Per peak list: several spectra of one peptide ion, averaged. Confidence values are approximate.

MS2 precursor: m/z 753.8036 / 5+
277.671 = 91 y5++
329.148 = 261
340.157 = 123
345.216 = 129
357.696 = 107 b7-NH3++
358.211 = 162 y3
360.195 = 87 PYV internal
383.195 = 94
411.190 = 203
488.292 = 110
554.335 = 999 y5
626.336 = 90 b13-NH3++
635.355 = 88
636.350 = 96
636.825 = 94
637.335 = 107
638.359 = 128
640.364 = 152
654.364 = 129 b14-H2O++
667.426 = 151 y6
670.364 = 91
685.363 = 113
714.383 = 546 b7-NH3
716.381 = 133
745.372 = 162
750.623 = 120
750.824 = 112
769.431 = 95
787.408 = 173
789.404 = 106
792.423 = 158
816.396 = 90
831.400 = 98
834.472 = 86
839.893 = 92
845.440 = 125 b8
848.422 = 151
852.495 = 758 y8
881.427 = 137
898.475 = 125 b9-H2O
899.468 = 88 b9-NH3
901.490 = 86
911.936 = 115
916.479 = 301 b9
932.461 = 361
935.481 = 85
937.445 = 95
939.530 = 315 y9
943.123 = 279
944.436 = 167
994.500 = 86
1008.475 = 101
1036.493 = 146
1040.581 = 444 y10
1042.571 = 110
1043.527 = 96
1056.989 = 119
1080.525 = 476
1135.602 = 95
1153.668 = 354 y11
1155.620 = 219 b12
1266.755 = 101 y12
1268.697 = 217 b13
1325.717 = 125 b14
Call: SKTIATENAPAAIGPYVQGVDLGNMIITSGQIPVNPK (90%)
Molecular formula: C166H274N44O53S
Explained intensity: 48%
Bond coverage: 13 of 36
Order taken from the database: S1-N8, P10-A12, P15-M25, G30-Q31, P33-V34, N35-K37

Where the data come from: Source organism: Escherichia coli. Note that fragmentation was by HCD.